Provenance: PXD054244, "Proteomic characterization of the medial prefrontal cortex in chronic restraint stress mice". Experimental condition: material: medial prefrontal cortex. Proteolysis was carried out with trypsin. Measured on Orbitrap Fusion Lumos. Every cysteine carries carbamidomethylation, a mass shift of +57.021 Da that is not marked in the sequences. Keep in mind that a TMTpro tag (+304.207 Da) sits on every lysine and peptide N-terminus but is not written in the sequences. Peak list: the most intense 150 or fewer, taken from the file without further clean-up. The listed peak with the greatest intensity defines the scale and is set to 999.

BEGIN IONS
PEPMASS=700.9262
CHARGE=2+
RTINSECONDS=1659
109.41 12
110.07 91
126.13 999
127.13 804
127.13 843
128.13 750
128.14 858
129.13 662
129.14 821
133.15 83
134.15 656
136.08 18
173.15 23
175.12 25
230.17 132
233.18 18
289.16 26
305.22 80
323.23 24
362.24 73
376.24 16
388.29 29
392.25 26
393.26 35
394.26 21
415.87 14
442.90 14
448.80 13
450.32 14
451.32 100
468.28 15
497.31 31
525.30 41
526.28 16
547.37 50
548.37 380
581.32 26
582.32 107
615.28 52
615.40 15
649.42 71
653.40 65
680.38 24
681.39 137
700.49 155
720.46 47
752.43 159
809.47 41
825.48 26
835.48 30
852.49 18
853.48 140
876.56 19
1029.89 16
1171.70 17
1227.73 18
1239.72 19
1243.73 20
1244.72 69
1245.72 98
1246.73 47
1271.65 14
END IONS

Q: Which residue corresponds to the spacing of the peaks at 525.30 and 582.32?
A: It works out to 57.02, which fits glycine (G) (residue mass 57.02).

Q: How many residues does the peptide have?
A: 8 amino acid residues.

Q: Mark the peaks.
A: 451.32: y1; 548.37: y2; 649.42: y3; 720.46: y4; 876.56: y6; 362.24: b1; 525.30: b2; 582.32: b3; 681.39: b4; 752.43: b5; 853.48: b6; 497.31: a2; 653.40: a4; 825.48: a6; 136.08: imm Y; 305.22: intact tag; 126.13: tag reporter; 127.13: tag reporter; 127.13: tag reporter; 128.13: tag reporter; 128.14: tag reporter; 129.13: tag reporter; 129.14: tag reporter; 133.15: tag reporter; 134.15: tag reporter

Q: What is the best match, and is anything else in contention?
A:
1) GYGVATPK	99%

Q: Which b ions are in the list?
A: b1, b2, b3, b4, b5 and b6.